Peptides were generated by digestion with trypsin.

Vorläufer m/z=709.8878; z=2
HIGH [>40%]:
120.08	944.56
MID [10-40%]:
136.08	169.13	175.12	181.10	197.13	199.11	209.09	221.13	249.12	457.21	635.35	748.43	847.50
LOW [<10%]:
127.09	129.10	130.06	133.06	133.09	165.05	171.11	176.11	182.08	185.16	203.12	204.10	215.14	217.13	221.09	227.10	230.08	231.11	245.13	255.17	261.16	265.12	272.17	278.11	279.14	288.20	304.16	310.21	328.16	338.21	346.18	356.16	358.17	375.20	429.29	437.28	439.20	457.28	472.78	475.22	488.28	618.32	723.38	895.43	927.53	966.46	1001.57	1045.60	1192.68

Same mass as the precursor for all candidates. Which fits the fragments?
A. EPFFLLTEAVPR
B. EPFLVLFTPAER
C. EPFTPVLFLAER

Choice C (EPFTPVLFLAER). b and y ions matched to peaks: 5 for A, 6 for B and 13 for C.

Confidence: secure
Identified fragments: 120.08: immonium F; 169.13: int PV-CO; 175.12: y1; 197.13: int PV; 199.11: a2; 209.09: b2-H2O; 217.13: int PF-CO; 221.13: int FT-CO; 227.10: b2; 231.11: int FT-H2O; 245.13: int PF; 249.12: int FT; 261.16: int LF; 304.16: y2; 310.21: int PVL; 346.18: a3; 356.16: b3-H2O; 358.17: y3-NH3; 375.20: y3; 457.21: b4-H2O; 457.28: int PVLF; 472.78: y8²⁺; 475.22: b4; 488.28: y4; 618.32: y5-NH3; 635.35: y5; 748.43: y6; 847.50: y7; 927.53: y8-NH3; 944.56: y8; 1045.60: y9; 1192.68: y10